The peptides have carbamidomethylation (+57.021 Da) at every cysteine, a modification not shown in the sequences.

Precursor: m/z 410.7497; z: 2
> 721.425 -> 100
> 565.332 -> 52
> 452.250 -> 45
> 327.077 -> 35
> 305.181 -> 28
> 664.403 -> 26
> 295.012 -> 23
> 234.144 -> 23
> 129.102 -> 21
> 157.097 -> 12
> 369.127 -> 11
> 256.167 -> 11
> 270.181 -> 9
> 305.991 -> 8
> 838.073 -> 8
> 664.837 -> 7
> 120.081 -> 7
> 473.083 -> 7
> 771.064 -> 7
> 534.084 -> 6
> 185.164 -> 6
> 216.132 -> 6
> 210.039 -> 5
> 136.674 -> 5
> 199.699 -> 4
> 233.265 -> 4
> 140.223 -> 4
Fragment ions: 234.144 (y2 +SK); 305.181 (y3 +A); 452.250 (y4 +F); 565.332 (y5 +L); 664.403 (y6 +V); 721.425 (y7 +G); 157.097 (b2 +VG); 256.167 (b3 +V); 216.132 (y2-H2O); 129.102 (a2); 270.181 (int GVL); 120.081 (Imm-F)
Rank 1: VGVLFASK
Est. probability: 0.99
Also possible: none
PTMs: none
Formula: C39H65N9O10
Precursor mass error: -0.7 ppm
Intensity explained: 71%
Observed mass: 819.485 Da
Residues the ladder does not order: S7-K8

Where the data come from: Sample source (organism): Homo sapiens. For digestion, trypsin was used. Method used for fragmentation: HCD.